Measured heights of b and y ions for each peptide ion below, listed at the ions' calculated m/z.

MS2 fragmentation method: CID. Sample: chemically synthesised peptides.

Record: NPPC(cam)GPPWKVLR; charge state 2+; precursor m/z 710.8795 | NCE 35
212.103	1	b2+
288.203	3	y2+
309.156	1	b3+
387.271	5	y3+
448.279	1	y7++
469.186	2	b4+
476.790	2	y8++
515.366	3	y4+
517.747	2	b9++
526.208	5	b5+
556.805	5	y9++
567.282	2	b10++
605.332	54	y10++
623.261	2	b6+
623.824	3	b11++
653.858	100	y11++
701.446	62	y5+
720.313	1	b7+
798.498	2	y6+
895.551	9	y7+
906.393	1	b8+
952.573	8	y8+
1034.488	2	b9+
1112.603	10	y9+
1133.556	2	b10+
1209.656	22	y10+
1246.640	3	b11+
1306.709	1	y11+

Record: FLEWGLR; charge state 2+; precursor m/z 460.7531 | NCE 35
175.119	3	y1+
261.160	34	b2+
266.156	1	y4++
288.203	3	y2+
330.677	2	y5++
345.224	14	y3+
387.219	1	y6++
390.202	14	b3+
531.304	32	y4+
576.282	5	b4+
633.303	1	b5+
660.346	100	y5+
746.387	2	b6+
773.430	6	y6+

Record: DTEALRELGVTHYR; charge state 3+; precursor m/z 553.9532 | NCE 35
169.595	1	y2++
175.119	2	y1+
217.082	8	b2+
238.124	6	y3++
288.648	12	y4++
338.182	15	y2+
343.677	1	b6++
346.124	3	b3+
366.693	10	y6++
408.198	3	b7++
417.162	4	b4+
423.235	10	y7++
464.740	2	b8++
475.241	21	y3+
487.756	2	y8++
493.251	5	b9++
530.246	3	b5+
542.785	16	b10++
565.807	13	y9++
576.289	43	y4+
593.309	3	b11++
622.349	28	y10++
657.867	65	y11++
661.839	4	b12++
675.357	8	y5+
686.347	2	b6+
722.389	100	y12++
732.379	33	y6+
743.370	4	b13++
772.913	1	y13++
815.389	15	b7+
845.463	1	y7+
928.473	6	b8+
974.505	1	y8+
985.495	14	b9+
1084.563	5	b10+
1185.611	1	b11+

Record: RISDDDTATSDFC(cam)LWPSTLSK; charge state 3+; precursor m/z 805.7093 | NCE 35
234.145	1	y2+
268.158	1	y5++
270.192	1	b2+
294.143	1	b5++
347.229	2	y3+
357.224	1	b3+
402.180	1	b7++
409.724	3	y7++
448.277	2	y4+
466.266	2	y8++
472.251	2	b4+
488.223	2	b9++
531.739	1	b10++
535.309	4	y5+
546.281	4	y9++
587.278	4	b5+
589.252	3	b11++
632.361	83	y6+
662.786	5	b12++
677.329	4	y11++
702.305	3	b6+
720.845	4	y12++
742.802	13	b13++
771.369	8	y13++
799.344	2	b14++
818.441	36	y7+
857.411	2	y15++
874.390	11	b8+
892.383	100	b15++
914.925	2	y16++
931.525	13	y8+
940.910	5	b16++
972.438	1	y17++
975.438	4	b9+
984.426	5	b17++
1034.949	4	b18++
1062.470	2	b10+
1073.468	2	y19++
1091.491	19	b19++
1091.555	19	y9+
1130.010	1	y20++
1135.008	11	b20++
1177.497	3	b11+
1238.624	3	y10+
1324.565	2	b12+
1353.651	1	y11+
1440.683	1	y12+
1484.596	1	b13+
1597.680	1	b14+
1783.759	1	b15+

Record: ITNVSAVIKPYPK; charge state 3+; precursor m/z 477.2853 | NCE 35
147.113	1	y1+
204.118	1	y3++
215.139	8	b2+
244.166	1	y2+
316.692	1	y5++
329.182	1	b3+
373.234	1	y6++
407.229	1	y3+
422.768	1	y7++
428.250	2	b4+
458.287	6	y8++
463.787	1	b9++
501.803	9	y9++
504.282	1	y4+
512.313	1	b10++
515.282	1	b5+
551.337	9	y10++
586.320	1	b6+
593.845	1	b11++
608.358	100	y11++
632.377	1	y5+
642.372	1	b12++
658.882	49	y12++
685.388	1	b7+
745.461	1	y6+
798.472	1	b8+
844.529	1	y7+
915.566	1	y8+
1002.598	1	y9+
1101.667	1	y10+

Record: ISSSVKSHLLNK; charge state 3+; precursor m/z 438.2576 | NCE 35
131.081	1	y2++
147.113	1	y1+
201.123	8	b2+
244.166	1	y4++
261.156	1	y2+
288.155	1	b3+
312.695	1	y5++
345.195	1	b7++
356.211	1	y6++
374.240	3	y3+
375.187	1	b4+
413.725	2	b8++
420.259	8	y7++
469.793	2	y8++
470.267	2	b9++
474.256	1	b5+
487.324	2	y4+
513.309	9	y9++
526.809	1	b10++
556.825	61	y10++
583.830	4	b11++
600.341	100	y11++
602.351	1	b6+
624.383	1	y5+
689.383	1	b7+
711.415	2	y6+
826.442	1	b8+
839.510	1	y7+
938.578	1	y8+
939.526	1	b9+
1025.610	1	y9+
1052.610	1	b10+

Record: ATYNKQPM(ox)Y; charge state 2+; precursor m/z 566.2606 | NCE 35
173.092	3	b2+
182.081	3	y1+
329.117	4	y2+
336.155	1	b3+
353.680	1	b6++
398.687	1	y6++
402.206	4	b7++
426.169	100	y3+
450.198	10	b4+
475.724	56	b8++
480.218	87	y7++
530.742	7	y8++
554.228	8	y4+
578.293	10	b5+
682.323	19	y5+
706.352	78	b6+
796.366	26	y6+
803.405	3	b7+
950.440	4	b8+
959.429	19	y7+
1060.477	1	y8+

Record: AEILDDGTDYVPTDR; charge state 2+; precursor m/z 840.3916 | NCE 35
290.146	1	y2+
314.171	2	b3+
391.194	1	y3+
427.255	2	b4+
483.730	1	y8++
488.246	100	y4+
512.241	1	y9++
542.282	2	b5+
587.315	15	y5+
627.268	1	y11++
657.309	3	b6+
683.810	3	y12++
714.330	1	b7+
740.352	6	y13++
750.378	6	y6+
815.378	2	b8+
865.405	8	y7+
930.405	4	b9+
966.453	3	y8+
1023.474	7	y9+
1093.468	9	b10+
1138.501	6	y10+
1192.537	63	b11+
1253.528	8	y11+
1289.590	1	b12+
1366.612	4	y12+
1390.637	1	b13+
1479.696	1	y13+
1505.664	1	b14+